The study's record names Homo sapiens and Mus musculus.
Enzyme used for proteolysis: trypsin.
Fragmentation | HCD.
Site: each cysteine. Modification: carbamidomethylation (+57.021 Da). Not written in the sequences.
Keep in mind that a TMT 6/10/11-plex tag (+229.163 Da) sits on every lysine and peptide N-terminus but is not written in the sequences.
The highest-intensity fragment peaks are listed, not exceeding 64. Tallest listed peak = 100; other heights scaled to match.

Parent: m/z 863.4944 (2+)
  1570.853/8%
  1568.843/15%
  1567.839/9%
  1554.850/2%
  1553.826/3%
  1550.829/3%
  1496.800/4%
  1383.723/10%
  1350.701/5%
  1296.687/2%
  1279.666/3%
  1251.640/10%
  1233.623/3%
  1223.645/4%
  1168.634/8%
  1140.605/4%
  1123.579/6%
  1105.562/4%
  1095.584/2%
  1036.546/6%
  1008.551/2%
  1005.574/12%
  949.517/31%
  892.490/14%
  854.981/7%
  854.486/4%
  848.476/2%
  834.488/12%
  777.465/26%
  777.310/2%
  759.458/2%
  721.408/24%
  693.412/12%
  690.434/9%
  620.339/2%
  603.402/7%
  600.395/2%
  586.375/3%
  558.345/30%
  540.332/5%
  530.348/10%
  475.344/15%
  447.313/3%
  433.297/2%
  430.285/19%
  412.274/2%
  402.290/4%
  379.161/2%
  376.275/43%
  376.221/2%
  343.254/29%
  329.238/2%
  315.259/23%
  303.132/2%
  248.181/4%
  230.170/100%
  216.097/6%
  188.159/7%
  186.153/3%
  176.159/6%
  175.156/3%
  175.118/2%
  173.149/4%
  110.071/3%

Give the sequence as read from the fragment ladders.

Neutral mass 1724.974 Da (precursor m/z 863.4944, 2+).

From a start of water plus a proton (19.018), the y ions read from the C-terminal end:
y1 376.275: +357.257 = K(+229.16)
y2 475.344: +99.069 = V
y3 603.402: +128.058 = Q
y4 690.434: +87.032 = S
y5 777.465: +87.031 = S
y6 892.490: +115.025 = D
y7 1005.574: +113.084 = L/I
y8 1168.634: +163.060 = Y
y9 1296.687: +128.053 = Q
y10 1383.723: +87.036 = S
Beyond the last y ion, up to the whole peptide (MH+): 342.26 = L/I with the terminal +229.16

b series | from N-terminus | start H+ (1.007):
b1 343.254: +342.247 = L/I with the terminal +229.16
b2 430.285: +87.031 = S
b3 558.345: +128.060 = Q
b4 721.408: +163.063 = Y
b5 834.488: +113.080 = L/I
b6 949.517: +115.029 = D
b7 1036.546: +87.029 = S
b8 1123.579: +87.033 = S
b9 1251.640: +128.061 = Q
b10 1350.701: +99.061 = V
Beyond the last b ion, up to the whole peptide (MH+, less water): 357.27 = K(+229.16)

The match is the peptide LSQYLDSSQVK. Its calculated mass is 1724.971 Da. The ladders do not distinguish L from I.

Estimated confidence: 99%
Peaks accounted for: 216.097 [SQ internal], 230.170 [whole tag], 303.132 [SSQ internal], 315.259 [a1+], 343.254 [b1+], 376.275 [y1+], 379.161 [SQY internal], 402.290 [a2+], 412.274 [b2-H2O+], 430.285 [b2+], 475.344 [y2+], 530.348 [a3+], 540.332 [b3-H2O+], 558.345 [b3+], 586.375 [y3-NH3+], 603.402 [y3+], 690.434 [y4+], 693.412 [a4+], 721.408 [b4+], 759.458 [y5-H2O+], 777.465 [y5+], 834.488 [b5+], 854.486 [parent-H2O++], 854.981 [parent-NH3++], 892.490 [y6+], 949.517 [b6+], 1005.574 [y7+], 1008.551 [a7+], 1036.546 [b7+], 1095.584 [a8+], 1105.562 [b8-H2O+], 1123.579 [b8+], 1168.634 [y8+], 1223.645 [a9+], 1233.623 [b9-H2O+], 1251.640 [b9+], 1279.666 [y9-NH3+], 1296.687 [y9+], 1350.701 [b10+], 1383.723 [y10+]